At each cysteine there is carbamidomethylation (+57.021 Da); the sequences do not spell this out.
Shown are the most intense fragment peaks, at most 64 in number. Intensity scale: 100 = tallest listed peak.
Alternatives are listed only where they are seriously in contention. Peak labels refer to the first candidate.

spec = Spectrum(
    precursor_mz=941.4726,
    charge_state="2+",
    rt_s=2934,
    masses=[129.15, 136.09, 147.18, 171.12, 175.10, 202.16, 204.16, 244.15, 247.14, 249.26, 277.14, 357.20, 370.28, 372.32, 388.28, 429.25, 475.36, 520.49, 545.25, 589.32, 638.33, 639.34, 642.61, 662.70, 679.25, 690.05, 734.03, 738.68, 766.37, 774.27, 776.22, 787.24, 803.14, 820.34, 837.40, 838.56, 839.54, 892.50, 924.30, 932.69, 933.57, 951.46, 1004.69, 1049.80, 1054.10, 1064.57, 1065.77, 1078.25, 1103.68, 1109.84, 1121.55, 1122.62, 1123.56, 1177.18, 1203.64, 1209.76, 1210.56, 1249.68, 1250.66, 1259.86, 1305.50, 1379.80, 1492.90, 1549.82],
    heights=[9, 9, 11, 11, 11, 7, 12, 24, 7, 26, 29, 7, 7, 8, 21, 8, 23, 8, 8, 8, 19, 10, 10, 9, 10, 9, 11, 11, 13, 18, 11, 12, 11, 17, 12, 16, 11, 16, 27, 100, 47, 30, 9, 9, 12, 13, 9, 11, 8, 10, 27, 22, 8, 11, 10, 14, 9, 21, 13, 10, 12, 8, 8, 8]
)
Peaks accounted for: [(147.18, "y1 +K"), (388.28, "y4 +GPS"), (475.36, "y5 +S"), (638.33, "y6 +Y"), (766.37, "y7 +Q"), (837.40, "y8 +A"), (951.46, "y9 +N"), (1064.57, "y10 +I"), (1121.55, "y11 +G"), (1249.68, "y12 +Q"), (690.05, "y13^2+ +E"), (1492.90, "y14 +N"), (277.14, "b2 +IY"), (129.15, "y1-H2O"), (370.28, "y4-H2O"), (372.32, "b3-H2O"), (249.26, "a2"), (1379.80, "a12"), (932.69, "precursor-H2O^2+"), (136.09, "Y immonium"), (1065.77, "y10 13C"), (1122.62, "y11 13C"), (1250.66, "y12 13C")]
Best candidate: IYLNEQGINAQYSGPSK (prob. 99%)
Modifications: none
Chemical formula: C83H128N22O28
Theoretical neutral mass: 1880.9268 Da
Bond coverage: 13 of 16
Order not fixed by the main ion series: I1-Y2, G14-S16

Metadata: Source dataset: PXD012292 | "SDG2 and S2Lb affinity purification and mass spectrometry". The material is from Arabidopsis thaliana. Sample details: material: seedlings; time: 10 days old. The proteins had been digested by trypsin. Mass spectrometer: Orbitrap Fusion. Fragment tolerance: 0.5 m/z.